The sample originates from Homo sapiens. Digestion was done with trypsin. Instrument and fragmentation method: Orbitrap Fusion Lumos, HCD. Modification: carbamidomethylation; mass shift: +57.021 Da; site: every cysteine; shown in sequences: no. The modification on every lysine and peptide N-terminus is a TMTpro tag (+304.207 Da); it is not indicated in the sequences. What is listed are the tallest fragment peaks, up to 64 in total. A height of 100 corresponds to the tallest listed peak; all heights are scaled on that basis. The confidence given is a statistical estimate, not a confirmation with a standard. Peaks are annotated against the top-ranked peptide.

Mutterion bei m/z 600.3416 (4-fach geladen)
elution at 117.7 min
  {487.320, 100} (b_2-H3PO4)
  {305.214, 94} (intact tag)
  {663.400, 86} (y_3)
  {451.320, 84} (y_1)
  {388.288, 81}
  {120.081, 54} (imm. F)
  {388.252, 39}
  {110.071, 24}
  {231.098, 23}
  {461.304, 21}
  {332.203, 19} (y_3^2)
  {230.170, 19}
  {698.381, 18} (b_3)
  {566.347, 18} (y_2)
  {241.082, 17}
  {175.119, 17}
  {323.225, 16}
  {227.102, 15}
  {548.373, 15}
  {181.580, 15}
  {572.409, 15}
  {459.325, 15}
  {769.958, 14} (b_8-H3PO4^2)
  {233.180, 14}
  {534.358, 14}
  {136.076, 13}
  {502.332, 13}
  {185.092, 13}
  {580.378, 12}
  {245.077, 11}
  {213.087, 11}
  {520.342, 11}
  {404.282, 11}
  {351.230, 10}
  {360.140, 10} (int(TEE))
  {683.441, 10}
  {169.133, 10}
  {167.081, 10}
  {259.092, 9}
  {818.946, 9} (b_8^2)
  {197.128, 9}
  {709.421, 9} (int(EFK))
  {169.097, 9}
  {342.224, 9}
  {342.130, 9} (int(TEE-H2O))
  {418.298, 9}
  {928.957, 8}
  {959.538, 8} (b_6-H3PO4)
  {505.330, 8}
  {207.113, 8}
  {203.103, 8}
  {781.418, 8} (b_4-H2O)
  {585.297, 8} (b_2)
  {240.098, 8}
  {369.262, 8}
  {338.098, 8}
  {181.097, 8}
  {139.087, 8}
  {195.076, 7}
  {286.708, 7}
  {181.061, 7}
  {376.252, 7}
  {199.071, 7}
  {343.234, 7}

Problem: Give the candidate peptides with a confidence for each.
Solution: T(ph)VITEEFKVPDK [0.99]

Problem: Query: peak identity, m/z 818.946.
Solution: The ion at m/z 818.946 is b_8^2, corresponding to the first 8 residues (TVITEEFK), charge 2+.